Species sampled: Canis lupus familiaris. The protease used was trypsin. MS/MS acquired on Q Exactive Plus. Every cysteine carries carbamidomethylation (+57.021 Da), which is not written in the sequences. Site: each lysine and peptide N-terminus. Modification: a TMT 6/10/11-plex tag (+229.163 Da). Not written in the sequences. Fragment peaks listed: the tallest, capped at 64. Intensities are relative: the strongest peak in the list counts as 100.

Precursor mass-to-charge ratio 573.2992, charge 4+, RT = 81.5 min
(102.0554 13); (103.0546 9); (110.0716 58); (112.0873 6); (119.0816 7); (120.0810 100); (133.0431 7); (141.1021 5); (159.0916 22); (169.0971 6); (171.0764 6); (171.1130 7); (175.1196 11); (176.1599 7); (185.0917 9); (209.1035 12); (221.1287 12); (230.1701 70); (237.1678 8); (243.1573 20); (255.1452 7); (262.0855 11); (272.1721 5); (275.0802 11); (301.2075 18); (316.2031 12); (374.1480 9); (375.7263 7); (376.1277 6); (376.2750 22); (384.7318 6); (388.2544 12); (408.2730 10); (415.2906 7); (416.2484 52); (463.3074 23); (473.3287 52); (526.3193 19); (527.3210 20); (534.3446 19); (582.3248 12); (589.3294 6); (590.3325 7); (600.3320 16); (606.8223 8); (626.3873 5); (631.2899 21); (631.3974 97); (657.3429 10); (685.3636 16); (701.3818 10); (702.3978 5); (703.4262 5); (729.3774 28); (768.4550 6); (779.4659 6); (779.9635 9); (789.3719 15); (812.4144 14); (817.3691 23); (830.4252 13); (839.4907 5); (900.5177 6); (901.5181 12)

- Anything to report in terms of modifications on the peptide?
  Negative.

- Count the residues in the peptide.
  16 amino acid residues.

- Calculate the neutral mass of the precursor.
  2289.168 Da. Working: subtract the proton mass 1.00728 from the m/z, then multiply by 4.

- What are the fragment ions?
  {"376.2750": "y1+ +K", "463.3074": "y2+ +S", "534.3446": "y3+ +A", "631.3974": "y4+ +P", "316.2031": "y4++", "768.4550": "y5+ +H", "384.7318": "y5++", "839.4907": "y6+ +A", "606.8223": "y9++ +CNV", "657.3429": "y10++ +T", "416.2484": "b1+ +W", "600.3320": "b3+ +PS", "729.3774": "b4+ +E", "830.4252": "b5+ +T", "375.7263": "y5-H2O++", "582.3248": "b3-H2O+", "812.4144": "b5-H2O+", "388.2544": "a1+", "701.3818": "a4+", "141.1021": "int. PA-CO", "169.0971": "int. PA", "171.1130": "int. VA", "185.0917": "int. PS", "209.1035": "int. AH", "262.0855": "int. TC", "275.0802": "int. CN", "374.1480": "int. CNV", "376.1277": "int. TCN", "102.0554": "immonium E", "110.0716": "immonium H", "120.0810": "immonium F", "133.0431": "immonium C(cam)", "159.0916": "immonium W", "230.1701": "cleaved tag"}

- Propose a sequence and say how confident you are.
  {"WPSETFTCNVAHPASK": 0.99}

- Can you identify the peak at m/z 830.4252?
  The identity of the m/z 830.4252 peak is b5+: the first 5 residues (WPSET), charge 1+.

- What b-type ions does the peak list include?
  b1, b3, b4 and b5.

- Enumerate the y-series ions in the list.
  y1, y2, y3, y4, y5, y6, y9 and y10.

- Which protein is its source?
  Ig-like domain-containing protein (A0A8C0M9A5), residues 273 to 288; number of other genes with the same peptide: 19.